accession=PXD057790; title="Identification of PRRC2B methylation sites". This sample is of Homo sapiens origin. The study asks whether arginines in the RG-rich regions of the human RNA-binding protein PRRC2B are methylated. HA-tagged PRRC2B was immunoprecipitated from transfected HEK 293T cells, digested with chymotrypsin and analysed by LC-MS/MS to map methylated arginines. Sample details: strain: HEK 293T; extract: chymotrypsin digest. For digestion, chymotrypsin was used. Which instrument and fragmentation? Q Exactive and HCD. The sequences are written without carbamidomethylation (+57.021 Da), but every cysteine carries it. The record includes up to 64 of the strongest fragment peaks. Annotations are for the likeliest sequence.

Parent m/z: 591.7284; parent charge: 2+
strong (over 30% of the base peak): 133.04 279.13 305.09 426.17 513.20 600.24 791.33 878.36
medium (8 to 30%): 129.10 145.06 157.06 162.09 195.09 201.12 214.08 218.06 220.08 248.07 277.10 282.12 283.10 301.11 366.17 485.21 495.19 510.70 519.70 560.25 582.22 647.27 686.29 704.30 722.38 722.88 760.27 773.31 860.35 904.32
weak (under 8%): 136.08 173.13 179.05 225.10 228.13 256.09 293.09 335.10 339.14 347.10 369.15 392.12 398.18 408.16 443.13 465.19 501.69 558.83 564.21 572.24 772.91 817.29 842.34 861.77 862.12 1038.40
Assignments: 279.13: y2 +PY | 366.17: y3 +S | 560.25: y5 +GH | 647.27: y6 +S | 704.30: y7 +G | 791.33: y8 +S | 878.36: y9 +S | 1038.40: y10 +C | 519.70: y10++ | 145.06: b2 +SG | 305.09: b3 +C | 392.12: b4 +S | 817.29: b9 | 904.32: b10 +S | 485.21: y4-H2O | 686.29: y7-H2O | 860.35: y9-H2O | 510.70: y10-H2O++ | 277.10: a3 | 195.09: int GH | 218.06: int GC | 220.08: int CS-CO | 225.10: int HS | 248.07: int CS | 282.12: int SGH | 335.10: int CSS | 339.14: int GSGH | 369.15: int SGHS | 133.04: imm. C(cam) | 136.08: imm. Y
Plausible peptides:
1) SGCSSGSGHSPY	secure, 99%
Calculated mass: 1181.4408 Da
From protein: Protein PRRC2B (PRRC2B, Q5JSZ5)
Position in protein: 1480-1491
Precursor neutral mass: 1181.442 Da
Residues whose order the peaks leave open: S1-G2, G8-H9, P11-Y12